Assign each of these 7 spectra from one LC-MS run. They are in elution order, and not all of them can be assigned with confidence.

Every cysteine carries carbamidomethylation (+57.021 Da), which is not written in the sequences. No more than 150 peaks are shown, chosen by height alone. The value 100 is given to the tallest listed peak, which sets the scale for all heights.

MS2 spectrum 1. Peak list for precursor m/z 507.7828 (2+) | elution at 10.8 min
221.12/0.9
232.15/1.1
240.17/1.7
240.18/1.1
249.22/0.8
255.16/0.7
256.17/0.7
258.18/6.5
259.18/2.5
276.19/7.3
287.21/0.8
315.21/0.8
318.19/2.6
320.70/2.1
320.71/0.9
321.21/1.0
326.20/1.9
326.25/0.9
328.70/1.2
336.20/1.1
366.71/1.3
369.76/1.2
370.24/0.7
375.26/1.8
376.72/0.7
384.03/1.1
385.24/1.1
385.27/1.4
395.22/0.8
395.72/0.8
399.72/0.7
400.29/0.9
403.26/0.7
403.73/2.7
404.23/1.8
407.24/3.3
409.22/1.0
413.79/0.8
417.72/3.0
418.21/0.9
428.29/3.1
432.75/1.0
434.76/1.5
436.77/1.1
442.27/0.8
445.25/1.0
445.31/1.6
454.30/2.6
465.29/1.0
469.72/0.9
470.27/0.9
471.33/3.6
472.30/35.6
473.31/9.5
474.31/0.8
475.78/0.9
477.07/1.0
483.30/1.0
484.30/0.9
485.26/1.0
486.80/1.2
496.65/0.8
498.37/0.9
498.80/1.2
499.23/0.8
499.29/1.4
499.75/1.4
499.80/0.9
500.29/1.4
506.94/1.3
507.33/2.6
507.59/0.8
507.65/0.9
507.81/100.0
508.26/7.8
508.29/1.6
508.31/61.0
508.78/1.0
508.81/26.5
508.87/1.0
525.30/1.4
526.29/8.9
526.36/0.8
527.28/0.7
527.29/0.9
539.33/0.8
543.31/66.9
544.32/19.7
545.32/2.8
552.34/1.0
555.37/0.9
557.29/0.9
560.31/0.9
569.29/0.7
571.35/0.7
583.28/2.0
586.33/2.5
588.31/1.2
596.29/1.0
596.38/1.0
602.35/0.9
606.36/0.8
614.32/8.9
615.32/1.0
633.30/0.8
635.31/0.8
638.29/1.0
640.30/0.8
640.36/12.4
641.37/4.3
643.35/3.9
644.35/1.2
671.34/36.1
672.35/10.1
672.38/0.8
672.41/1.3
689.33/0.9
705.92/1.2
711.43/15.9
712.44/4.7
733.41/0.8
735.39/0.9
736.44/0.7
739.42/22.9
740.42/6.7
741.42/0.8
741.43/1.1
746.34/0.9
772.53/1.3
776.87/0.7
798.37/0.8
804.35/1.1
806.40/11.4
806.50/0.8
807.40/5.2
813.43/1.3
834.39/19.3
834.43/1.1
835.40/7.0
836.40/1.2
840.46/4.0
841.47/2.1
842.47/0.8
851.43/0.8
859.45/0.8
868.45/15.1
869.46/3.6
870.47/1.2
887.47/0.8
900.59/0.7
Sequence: RGTLDPVEK
P(correct): 90%
Close rivals: none found
Mass error: +0.5 ppm
Fragment annotation: 543.31 (b5+); 472.30 (y4+); 739.42 (b7+); 544.32 (b5+ M+1); 711.43 (a7+); 868.45 (b8+); 640.36 (b6+); 473.31 (y4+ M+1); 526.29 (b5-NH3+); 276.19 (y2+); 740.42 (b7+ M+1); 258.18 (y2-H2O+); 641.37 (b6+ M+1); 869.46 (b8+ M+1); 428.29 (b4+); 454.30 (y4-H2O+); 375.26 (y3+); 525.30 (b5-H2O+)

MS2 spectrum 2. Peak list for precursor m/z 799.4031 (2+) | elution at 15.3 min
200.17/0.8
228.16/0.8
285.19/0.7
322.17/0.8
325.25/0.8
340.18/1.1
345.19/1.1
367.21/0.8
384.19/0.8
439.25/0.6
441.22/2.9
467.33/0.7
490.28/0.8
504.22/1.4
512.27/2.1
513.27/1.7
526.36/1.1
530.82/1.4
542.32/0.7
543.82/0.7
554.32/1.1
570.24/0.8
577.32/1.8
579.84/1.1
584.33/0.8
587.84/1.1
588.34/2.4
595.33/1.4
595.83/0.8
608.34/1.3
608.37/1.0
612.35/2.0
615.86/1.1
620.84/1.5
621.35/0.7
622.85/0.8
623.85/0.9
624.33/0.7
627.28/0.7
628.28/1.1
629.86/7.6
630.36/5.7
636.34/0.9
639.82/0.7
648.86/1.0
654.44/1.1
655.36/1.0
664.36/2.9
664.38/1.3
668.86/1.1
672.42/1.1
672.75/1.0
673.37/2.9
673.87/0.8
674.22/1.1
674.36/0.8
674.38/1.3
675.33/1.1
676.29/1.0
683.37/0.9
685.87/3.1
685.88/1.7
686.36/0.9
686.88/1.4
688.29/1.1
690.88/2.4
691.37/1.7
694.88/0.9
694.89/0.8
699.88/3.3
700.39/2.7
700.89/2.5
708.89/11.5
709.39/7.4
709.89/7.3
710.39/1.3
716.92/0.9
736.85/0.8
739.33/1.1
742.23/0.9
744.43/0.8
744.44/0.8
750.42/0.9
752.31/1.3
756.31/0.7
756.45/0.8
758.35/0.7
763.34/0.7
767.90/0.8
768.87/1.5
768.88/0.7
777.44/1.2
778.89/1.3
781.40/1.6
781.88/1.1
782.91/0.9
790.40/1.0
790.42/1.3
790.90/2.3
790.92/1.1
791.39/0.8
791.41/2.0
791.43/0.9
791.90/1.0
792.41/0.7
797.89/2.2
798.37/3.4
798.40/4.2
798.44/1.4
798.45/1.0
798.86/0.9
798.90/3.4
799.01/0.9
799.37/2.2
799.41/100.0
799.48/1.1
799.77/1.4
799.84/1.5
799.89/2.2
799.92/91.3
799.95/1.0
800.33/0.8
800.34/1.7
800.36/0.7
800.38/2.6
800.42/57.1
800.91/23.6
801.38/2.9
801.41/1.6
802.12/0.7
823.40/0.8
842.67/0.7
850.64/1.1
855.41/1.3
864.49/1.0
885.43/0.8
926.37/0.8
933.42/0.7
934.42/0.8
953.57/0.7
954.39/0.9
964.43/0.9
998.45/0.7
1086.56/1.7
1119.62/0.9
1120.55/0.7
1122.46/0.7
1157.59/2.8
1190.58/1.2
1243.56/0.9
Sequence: NLKKGLSTEDATSAY
P(correct): 95%
Close rivals: none found
Mass error: -4.9 ppm
Fragment annotation: 708.89 (b14++); 629.86 (b12++); 685.87 (y13++); 441.22 (y4+); 1157.59 (b11+); 512.27 (y5+); 1086.56 (b10+); 790.42 (prec-H2O++); 340.18 (y3+); 654.44 (b6+); 636.34 (b6-H2O+); 200.17 (a2+); 322.17 (y3-H2O+); 228.16 (b2+); 926.37 (y9-H2O+); 756.45 (y7+); 627.28 (y6+); 842.67 (b8+); 953.57 (b9-H2O+); 467.33 (b4-NH3+)

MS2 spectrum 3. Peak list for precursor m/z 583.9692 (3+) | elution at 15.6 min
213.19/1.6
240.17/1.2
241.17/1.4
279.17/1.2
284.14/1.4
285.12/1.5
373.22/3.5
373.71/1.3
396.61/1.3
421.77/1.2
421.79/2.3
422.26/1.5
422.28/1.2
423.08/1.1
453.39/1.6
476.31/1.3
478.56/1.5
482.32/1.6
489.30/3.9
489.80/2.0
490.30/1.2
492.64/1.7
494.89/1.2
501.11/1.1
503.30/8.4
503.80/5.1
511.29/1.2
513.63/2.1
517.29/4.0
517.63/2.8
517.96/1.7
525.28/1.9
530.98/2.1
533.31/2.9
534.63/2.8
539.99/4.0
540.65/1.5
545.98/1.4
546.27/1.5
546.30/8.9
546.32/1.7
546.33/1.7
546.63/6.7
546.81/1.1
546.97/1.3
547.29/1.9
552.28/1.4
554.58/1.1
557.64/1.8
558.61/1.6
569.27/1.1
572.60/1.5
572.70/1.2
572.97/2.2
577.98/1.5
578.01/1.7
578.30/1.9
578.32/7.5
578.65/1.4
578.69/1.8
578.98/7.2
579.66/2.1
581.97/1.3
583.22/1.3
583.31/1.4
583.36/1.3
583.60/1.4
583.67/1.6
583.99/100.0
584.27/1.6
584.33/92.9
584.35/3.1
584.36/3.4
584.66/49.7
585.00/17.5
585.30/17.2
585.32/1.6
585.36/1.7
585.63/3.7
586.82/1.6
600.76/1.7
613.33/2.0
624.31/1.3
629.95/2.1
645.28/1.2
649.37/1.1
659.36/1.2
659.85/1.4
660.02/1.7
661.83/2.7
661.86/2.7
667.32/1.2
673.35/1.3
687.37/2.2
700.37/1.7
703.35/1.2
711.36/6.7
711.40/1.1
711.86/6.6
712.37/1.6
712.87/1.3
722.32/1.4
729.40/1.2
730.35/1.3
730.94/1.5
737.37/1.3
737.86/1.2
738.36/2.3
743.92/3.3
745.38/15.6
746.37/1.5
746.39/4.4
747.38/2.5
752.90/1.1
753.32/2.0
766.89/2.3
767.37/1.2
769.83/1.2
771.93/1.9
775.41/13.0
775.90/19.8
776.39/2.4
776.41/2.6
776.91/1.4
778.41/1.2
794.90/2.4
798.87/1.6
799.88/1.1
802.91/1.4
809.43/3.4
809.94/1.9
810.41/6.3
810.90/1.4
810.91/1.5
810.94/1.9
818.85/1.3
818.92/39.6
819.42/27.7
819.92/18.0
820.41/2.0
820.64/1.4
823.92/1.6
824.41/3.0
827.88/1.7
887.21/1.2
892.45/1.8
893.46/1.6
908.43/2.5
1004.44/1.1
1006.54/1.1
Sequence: no confident match

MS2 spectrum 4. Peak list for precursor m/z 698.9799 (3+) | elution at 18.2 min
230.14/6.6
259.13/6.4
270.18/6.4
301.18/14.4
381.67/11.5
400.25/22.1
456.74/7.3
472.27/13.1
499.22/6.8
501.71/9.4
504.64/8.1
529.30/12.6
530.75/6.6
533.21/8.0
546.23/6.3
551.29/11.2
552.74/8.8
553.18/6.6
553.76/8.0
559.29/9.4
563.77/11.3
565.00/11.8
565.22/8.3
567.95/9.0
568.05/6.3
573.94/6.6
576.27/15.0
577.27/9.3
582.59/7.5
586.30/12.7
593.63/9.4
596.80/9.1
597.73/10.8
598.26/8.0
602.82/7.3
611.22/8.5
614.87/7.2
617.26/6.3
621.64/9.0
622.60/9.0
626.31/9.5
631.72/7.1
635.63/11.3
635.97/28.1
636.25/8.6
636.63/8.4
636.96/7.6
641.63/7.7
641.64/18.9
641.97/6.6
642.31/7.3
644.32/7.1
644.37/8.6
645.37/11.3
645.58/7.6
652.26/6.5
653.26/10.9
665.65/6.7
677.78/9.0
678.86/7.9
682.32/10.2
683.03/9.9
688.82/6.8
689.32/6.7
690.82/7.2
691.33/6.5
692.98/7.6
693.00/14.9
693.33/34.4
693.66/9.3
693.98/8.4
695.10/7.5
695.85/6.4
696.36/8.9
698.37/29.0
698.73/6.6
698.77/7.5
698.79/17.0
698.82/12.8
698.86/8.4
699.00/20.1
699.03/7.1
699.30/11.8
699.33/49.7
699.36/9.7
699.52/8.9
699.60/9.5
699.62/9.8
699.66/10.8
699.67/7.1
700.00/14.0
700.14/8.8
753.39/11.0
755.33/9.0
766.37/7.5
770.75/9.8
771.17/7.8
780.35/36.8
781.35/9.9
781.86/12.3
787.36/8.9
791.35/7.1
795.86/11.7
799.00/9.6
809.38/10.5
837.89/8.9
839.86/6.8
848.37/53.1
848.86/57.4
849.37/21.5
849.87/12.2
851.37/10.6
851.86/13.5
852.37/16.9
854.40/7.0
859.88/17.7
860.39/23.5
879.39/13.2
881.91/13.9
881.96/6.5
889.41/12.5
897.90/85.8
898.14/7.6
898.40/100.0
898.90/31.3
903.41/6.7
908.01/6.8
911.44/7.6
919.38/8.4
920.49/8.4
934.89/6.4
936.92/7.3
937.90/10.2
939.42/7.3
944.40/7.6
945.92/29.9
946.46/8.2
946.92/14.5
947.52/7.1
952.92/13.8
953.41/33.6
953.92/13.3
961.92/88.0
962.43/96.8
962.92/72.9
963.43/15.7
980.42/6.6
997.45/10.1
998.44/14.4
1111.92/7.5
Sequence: TAQVDAEEKEDVKSCAEW
P(correct): 98%
Close rivals: none found
Mass error: -1.6 ppm
Fragment annotation: 962.43 (y16++); 897.90 (y15++); 848.86 (y14++); 780.35 (y6+); 693.33 (prec-H2O+++); 945.92 (b17++); 400.25 (b4+); 301.18 (b3+); 879.39 (y7+); 586.30 (b6+); 551.29 (b10++); 997.45 (y17++); 781.35 (y6+ M+1); 626.31 (y10++); 755.33 (y12++); 565.22 (y4+); 690.82 (y11++); 652.26 (y5+)

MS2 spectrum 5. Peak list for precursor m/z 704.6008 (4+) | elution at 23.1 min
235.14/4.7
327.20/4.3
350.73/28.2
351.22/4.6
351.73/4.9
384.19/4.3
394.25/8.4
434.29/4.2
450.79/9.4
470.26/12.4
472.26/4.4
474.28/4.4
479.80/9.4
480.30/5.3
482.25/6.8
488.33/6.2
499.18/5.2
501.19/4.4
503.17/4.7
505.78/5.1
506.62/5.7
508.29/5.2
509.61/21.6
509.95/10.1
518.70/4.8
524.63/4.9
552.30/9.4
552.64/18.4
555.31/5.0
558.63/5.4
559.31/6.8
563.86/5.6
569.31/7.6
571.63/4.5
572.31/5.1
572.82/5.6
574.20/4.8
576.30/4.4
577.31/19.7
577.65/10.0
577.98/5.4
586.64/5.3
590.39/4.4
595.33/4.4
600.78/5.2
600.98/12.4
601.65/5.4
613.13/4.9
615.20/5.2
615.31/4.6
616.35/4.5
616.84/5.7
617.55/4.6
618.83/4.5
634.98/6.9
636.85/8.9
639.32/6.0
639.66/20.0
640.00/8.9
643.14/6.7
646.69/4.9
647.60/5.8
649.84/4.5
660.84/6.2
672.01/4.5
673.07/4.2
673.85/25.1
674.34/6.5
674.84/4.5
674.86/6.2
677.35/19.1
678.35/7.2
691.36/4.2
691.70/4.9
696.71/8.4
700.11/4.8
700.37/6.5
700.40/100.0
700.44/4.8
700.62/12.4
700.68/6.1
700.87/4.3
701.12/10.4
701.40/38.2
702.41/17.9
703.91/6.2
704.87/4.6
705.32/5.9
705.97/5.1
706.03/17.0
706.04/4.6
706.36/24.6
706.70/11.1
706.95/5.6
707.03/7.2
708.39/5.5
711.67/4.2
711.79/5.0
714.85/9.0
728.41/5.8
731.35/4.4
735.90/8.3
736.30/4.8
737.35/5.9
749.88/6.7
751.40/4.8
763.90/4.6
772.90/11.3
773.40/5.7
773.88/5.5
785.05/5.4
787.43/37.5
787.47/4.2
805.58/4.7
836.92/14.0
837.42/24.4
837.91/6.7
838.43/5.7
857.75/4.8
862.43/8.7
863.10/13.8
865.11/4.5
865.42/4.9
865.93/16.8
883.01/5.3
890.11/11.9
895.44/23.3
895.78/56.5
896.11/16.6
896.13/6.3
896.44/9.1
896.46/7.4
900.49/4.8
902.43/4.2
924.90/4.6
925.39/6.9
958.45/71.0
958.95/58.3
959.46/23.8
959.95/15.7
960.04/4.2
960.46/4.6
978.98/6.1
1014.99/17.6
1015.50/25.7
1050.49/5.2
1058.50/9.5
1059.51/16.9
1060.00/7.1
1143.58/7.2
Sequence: VKLKETCVSGEDPTQGADLSPDEKVL
P(correct): 99%
Close rivals: none found
Mass error: -7.7 ppm
Fragment annotation: 700.40 (y6+); 958.95 (b18++); 895.78 (b25+++); 787.43 (y7+); 1015.50 (y9+); 673.85 (b12++); 639.66 (b18+++); 1014.99 (b19++); 836.92 (b15++); 772.90 (b14++); 577.65 (b16+++); 1058.50 (b20++); 479.80 (b8++); 450.79 (y8++); 394.25 (y7++); 1143.58 (y11+); 488.33 (y4+); 900.49 (y8+)

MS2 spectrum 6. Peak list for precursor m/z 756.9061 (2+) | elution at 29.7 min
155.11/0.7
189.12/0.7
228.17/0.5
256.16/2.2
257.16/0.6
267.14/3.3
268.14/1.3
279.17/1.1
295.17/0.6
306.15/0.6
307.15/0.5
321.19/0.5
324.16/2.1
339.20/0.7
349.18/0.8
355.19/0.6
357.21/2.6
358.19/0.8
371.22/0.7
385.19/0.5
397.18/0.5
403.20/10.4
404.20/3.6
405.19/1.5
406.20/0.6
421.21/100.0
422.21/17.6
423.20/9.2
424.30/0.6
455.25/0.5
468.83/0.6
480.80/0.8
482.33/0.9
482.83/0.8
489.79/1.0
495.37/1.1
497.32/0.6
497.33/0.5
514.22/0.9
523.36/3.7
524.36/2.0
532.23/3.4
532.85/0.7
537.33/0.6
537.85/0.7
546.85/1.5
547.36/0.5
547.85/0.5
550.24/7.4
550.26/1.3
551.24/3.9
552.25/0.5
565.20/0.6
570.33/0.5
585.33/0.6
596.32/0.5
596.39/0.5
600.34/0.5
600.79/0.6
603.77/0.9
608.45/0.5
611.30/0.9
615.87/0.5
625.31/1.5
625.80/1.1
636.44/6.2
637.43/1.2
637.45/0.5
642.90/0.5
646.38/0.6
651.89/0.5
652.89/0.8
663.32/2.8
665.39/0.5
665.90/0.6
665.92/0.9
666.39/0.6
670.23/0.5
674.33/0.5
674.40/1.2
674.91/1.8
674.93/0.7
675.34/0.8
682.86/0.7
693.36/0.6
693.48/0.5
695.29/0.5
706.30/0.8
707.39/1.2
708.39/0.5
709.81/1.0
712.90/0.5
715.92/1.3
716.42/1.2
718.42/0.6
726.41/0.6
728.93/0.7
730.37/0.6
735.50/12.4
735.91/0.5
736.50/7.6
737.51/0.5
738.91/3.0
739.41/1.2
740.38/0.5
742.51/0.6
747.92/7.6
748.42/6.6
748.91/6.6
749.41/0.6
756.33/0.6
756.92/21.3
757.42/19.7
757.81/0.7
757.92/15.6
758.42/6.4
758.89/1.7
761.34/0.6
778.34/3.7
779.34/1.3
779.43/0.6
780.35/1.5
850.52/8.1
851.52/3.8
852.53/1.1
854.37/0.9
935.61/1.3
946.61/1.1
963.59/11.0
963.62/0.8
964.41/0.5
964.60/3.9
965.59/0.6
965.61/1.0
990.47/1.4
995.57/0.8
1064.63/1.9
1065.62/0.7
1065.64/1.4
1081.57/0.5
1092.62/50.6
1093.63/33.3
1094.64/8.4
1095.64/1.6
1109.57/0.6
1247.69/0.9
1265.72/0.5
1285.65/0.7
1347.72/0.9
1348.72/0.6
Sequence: VPRAVLVDLEPGTM[Oxidation]
P(correct): 90%
Close rivals: none found
Mass error: -2.7 ppm
Fragment annotation: 421.21 (y4+); 1092.62 (b10+); 1093.63 (b10+ M+1); 422.21 (y4+ M+1); 735.50 (b7+); 963.59 (b9+); 403.20 (y4-H2O+); 850.52 (b8+); 747.92 (prec-H2O++); 550.24 (y5+); 636.44 (b6+); 851.52 (b8+ M+1); 523.36 (b5+); 778.34 (y7+); 532.23 (y5-H2O+); 267.14 (y2+); 663.32 (y6+); 324.16 (y3+); 779.34 (y7+ M+1); 637.43 (b6+ M+1)

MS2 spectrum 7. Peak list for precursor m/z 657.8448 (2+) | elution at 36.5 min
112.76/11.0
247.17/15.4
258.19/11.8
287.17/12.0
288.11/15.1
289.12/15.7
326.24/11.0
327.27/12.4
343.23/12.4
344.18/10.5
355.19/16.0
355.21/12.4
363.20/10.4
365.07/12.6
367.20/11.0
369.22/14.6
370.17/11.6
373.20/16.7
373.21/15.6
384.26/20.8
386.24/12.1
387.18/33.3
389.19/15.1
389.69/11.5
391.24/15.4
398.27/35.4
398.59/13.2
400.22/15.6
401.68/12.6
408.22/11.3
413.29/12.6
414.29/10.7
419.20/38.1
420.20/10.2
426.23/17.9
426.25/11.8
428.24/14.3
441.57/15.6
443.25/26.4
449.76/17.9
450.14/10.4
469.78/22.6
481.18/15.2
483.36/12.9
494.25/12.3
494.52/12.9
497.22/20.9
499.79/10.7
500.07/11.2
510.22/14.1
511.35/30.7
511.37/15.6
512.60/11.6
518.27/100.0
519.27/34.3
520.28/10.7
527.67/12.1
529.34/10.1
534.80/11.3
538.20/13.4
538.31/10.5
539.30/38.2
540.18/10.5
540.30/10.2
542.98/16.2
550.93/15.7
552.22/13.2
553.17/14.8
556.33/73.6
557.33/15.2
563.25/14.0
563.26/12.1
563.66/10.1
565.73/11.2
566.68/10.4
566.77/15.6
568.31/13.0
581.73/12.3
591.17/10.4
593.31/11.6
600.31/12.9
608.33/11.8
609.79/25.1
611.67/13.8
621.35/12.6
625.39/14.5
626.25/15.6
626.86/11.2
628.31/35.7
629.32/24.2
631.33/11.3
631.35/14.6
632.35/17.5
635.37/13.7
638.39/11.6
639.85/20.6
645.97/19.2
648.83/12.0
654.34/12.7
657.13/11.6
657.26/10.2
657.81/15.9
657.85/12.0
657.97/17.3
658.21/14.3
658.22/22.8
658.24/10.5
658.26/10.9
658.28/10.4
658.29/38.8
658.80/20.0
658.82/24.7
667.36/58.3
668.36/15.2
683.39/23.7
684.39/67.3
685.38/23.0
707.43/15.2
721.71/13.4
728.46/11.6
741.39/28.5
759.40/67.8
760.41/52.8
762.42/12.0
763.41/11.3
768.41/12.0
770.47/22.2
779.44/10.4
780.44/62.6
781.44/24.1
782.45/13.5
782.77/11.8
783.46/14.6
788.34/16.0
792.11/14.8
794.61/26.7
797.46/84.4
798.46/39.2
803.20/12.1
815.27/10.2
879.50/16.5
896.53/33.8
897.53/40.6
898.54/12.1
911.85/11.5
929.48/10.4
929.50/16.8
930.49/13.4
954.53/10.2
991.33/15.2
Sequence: TANVGIQIVGDDL
P(correct): 98%
Close rivals: none found
Mass error: -5.8 ppm
Fragment annotation: 518.27 (y5+); 797.46 (b8+); 556.33 (b6+); 759.40 (y7+); 684.39 (b7+); 780.44 (b8-NH3+); 667.36 (b7-NH3+); 798.46 (b8+ M+1); 539.30 (b6-NH3+); 419.20 (y4+); 519.27 (y5+ M+1); 896.53 (b9+); 443.25 (b5+); 781.44 (b8-NH3+ M+1); 685.38 (b7+ M+1); 426.23 (b5-NH3+); 929.50 (y9+); 879.50 (b9-NH3+); 247.17 (y2+); 557.33 (b6+ M+1); 668.36 (b7-NH3+ M+1); 369.22 (b4-NH3+); 631.35 (y6+); 386.24 (b4+); 287.17 (b3+); 648.83 (prec-H2O++); 538.31 (b6-H2O+); 540.18 (b6-NH3+ M+1); 779.44 (b8-H2O+); 420.20 (y4+ M+1)

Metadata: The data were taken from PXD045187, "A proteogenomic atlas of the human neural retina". The sample material stems from Homo sapiens. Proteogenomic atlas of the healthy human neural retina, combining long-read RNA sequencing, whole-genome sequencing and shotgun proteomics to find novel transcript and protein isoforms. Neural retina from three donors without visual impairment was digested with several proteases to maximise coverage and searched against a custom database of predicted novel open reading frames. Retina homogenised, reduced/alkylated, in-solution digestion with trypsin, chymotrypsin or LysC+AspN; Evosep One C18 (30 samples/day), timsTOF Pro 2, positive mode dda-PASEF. Proteins were cut into peptides with chymotrypsin. Instrument: timsTOF Pro 2. Fragment m/z values are accurate only to about 0.5.